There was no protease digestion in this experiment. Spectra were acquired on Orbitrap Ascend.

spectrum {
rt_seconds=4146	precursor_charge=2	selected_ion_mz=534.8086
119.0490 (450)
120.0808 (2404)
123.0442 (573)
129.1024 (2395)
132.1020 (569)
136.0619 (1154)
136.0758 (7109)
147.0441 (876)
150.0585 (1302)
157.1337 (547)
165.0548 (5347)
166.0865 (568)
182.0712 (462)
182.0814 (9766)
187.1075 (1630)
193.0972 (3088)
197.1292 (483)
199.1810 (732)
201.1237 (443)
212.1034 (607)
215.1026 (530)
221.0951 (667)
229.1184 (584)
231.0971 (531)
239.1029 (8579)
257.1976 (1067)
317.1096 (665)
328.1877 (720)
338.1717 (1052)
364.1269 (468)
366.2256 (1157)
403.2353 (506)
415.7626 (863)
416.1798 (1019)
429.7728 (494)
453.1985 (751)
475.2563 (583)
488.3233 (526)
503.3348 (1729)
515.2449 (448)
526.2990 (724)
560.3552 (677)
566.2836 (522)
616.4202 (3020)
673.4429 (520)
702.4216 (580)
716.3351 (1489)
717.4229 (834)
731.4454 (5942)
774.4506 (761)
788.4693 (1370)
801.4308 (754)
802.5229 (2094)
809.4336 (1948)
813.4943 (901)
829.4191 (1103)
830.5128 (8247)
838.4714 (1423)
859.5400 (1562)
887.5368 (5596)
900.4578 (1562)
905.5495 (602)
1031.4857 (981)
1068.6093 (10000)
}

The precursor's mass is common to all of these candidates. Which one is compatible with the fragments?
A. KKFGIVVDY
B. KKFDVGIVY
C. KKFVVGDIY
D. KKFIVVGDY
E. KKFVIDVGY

Best fit: E
b and y ions matched to peaks: 4 for A, 4 for B, 6 for C, 5 for D and 13 for E.

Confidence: confident
Marked peaks: imm(F) (120.0808) | imm(Y) (136.0758) | y1 (182.0814) | internal-DV-CO (187.1075) | internal-ID-CO (201.1237) | internal-DV (215.1026) | internal-ID (229.1184) | y2 (239.1029) | b2 (257.1976) | internal-VID (328.1877) | y3 (338.1717) | b6++ (366.2256) | b7++ (415.7626) | y4 (453.1985) | internal-FVID (475.2563) | internal-KFVI (488.3233) | b4 (503.3348) | precursor-NH3++ (526.2990) | y5 (566.2836) | b5 (616.4202) | b6 (731.4454) | a7 (802.5229) | b7-NH3 (813.4943) | b7 (830.5128) | a8 (859.5400) | b8 (887.5368) | precursor (1068.6093)